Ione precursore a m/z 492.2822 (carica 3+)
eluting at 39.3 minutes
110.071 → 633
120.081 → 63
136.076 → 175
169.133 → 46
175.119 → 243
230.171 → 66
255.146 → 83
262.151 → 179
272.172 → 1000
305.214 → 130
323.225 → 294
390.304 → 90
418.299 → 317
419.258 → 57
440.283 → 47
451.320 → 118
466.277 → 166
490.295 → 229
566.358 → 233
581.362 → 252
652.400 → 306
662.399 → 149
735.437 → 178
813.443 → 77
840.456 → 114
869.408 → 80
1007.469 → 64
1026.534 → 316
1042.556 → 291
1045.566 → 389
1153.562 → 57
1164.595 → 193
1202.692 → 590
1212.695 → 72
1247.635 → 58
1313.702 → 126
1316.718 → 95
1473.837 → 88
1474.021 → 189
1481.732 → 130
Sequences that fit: {"[TMTpro]-NAPPEPVPPPR": 0.99}
Elemental formula: C61[13C]7H108N16[15N]2O18
Explained intensity: 27%
Backbone bonds with an ion: 6 of 10
Protein match: Neurosecretory protein VGF (Vgf, P20156)
Residues: 489-499
Taxon: Rattus norvegicus
Precursor neutral mass: 1473.825 Da
Residues whose order the peaks leave open: P3-E5, P6-V7
Marked peaks:
- 175.119: y1
- 255.146: y2-NH3
- 272.172: y2
- 305.214: tag ion
- 419.258: b1
- 466.277: y4
- 490.295: b2
- 662.399: y6
- 813.443: b5

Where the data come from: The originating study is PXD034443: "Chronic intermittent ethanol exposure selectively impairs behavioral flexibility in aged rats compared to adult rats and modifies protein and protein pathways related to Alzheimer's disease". The biological source of the sample is Rattus norvegicus. Conditions of this sample: material: hippocampus; time: aged (70 weeks old at start); tmt mix: ethanol gavage and water gavage rats; fraction: 15. Cleavage enzyme: trypsin. Which instrument? Q Exactive HF.